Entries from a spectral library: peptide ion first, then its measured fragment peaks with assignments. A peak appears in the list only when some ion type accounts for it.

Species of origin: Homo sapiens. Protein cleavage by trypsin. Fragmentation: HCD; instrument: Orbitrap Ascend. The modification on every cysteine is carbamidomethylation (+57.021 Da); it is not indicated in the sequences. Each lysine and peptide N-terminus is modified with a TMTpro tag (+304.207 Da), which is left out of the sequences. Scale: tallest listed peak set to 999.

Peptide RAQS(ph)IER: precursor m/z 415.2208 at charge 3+
158.092	105	y1-NH3
175.119	711	y1
231.161	91	b1^2
286.150	44	y2-H2O
287.134	30	y2-NH3
304.161	103	y2
305.214	48	cleaved tag
330.708	36	b3^2
365.220	164	b4-H3PO4^2
382.562	999	precursor-H3PO4^3
417.245	104	y3
421.762	64	b5-H3PO4^2
486.266	126	y4-H3PO4
486.287	43	b6-H3PO4^2
515.325	45	b2-NH3
532.353	34	b2
614.326	54	y5-H3PO4
685.362	175	y6-H3PO4
Conf.: almost certain, 99%

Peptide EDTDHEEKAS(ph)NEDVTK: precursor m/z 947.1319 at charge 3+
305.214	38	cleaved tag
434.257	32	b1
451.320	57	y1
549.284	63	b2
552.368	69	y2
650.331	12	b3
651.436	82	y3
765.358	143	b4
766.461	32	y4
791.460	16	y9-H3PO4^2
796.905	45	b8^2
832.424	32	b9^2
855.980	20	y10-H3PO4^2
866.934	31	b10-H3PO4^2
895.505	16	y5
902.414	34	b5
914.472	525	precursor-H3PO4^3
914.806	999	precursor-H3PO4^3 M+1
941.461	28	precursor-NH3^3
988.469	10	b12-H3PO4^2
989.036	56	y12-H3PO4^2
1009.548	31	y6
1031.459	43	b6
1037.472	12	b12^2
1045.989	48	b13-H3PO4^2
1078.570	27	y7-H3PO4
1097.066	20	y14-H3PO4^2
1097.568	30	y14-H3PO4^2 M+1
1137.544	13	y14-NH3^2
1146.057	17	y14^2
1149.607	41	y8-H3PO4
1160.502	37	b7
Conf.: almost certain, 99%

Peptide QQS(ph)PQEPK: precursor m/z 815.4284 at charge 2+
305.214	52	cleaved tag
405.278	37	a1
433.273	164	b1
451.320	40	y1
533.337	23	a2
548.373	514	y2
561.332	90	b2
630.353	419	b3-H3PO4
659.405	61	y3-H2O
677.415	62	y3
727.405	15	b4-H3PO4
766.439	999	precursor-H3PO4^2
788.445	15	y4-NH3
805.473	18	y4
806.423	39	precursor-H2O^2
855.463	46	b5-H3PO4
884.516	29	y5-H2O
902.526	379	y5
953.441	29	b5
971.548	42	y6-H3PO4
984.507	162	b6-H3PO4
1054.485	15	a6
1082.483	100	b6
1099.608	37	y7-H3PO4
Conf.: almost certain, 99%